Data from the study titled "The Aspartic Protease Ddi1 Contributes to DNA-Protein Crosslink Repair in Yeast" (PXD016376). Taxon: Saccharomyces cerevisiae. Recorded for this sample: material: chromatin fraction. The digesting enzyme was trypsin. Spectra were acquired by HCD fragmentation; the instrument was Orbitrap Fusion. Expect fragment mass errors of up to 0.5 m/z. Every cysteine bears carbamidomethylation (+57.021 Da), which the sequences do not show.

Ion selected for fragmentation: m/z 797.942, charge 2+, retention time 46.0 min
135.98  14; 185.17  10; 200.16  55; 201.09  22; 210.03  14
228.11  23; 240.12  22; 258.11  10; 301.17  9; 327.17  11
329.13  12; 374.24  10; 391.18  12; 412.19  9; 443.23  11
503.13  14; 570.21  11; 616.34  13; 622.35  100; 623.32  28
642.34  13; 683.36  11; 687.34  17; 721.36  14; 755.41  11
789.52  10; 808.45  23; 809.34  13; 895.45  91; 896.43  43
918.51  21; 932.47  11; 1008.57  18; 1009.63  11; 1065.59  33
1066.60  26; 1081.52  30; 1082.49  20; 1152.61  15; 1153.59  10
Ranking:
1. VTGANSGISSVPINLR[Label:13C(6)15N(4)], very strong
Chemical formula: C61[13C]6H117N17[15N]4O23
Explained intensity: 65%
Backbone bonds with an ion: 12 of 15
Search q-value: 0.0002
Protein: Vacuolar protein sorting-associated protein 1 (VPS1, P21576)
Measured neutral mass: 1593.869 Da
Order taken from the database: V1-T2, P12-I13, N14-L15
Ions assigned: y1 (185.17), b2 (201.09), b3-18 (240.12), b3 (258.11), a4 (301.17), b4 (329.13), y3 (412.19), b5 (443.23), b7-17 (570.21), y5 (622.35), y5+i (623.32), b8-17 (683.36), y6 (721.36), y7 (808.45), y7+i (809.34), y8 (895.45), y8+i (896.43), y9 (1008.57), y9+i (1009.63), y10 (1065.59), y10+i (1066.60), y11 (1152.61), y11+i (1153.59)